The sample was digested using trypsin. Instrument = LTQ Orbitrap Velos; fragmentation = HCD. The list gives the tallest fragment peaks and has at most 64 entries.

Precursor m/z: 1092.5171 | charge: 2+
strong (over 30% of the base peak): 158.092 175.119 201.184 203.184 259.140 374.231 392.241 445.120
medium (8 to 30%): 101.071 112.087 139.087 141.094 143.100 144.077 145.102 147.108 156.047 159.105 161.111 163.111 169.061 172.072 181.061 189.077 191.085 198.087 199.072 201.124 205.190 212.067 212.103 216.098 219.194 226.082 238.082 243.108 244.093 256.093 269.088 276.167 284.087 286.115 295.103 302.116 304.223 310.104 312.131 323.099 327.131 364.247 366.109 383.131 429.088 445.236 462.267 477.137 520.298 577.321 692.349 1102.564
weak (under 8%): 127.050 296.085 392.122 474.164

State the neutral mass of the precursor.
First m/z − 1.00728, then × 2: 2183.020 Da.

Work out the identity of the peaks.
* 175.119 = y1 +R
* 276.167 = y2 +T
* 462.267 = y4 +SV
* 1102.564 = y10
* 392.241 = b1 +(itraq8)-S
* 520.298 = b2 +Q
* 577.321 = b3 +G
* 692.349 = b4 +D
* 158.092 = y1-17
* 259.140 = y2-17
* 445.236 = y4-17
* 364.247 = a1
* 286.115 = internal NGN
* 101.071 = Imm-Q
* 112.087 = Imm-R-17

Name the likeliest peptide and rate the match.
(itraq8)-SQGDM(ox)QDLNGNNQSVTR - 99%

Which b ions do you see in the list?
b1, b2, b3 and b4.

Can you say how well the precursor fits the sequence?
Theory gives m/z 1092.5163; the error is then +0.8 ppm.

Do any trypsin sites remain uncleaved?
It has none.

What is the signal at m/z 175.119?
For m/z 175.119, the assignment is y1: the last residue (R), charge 1+.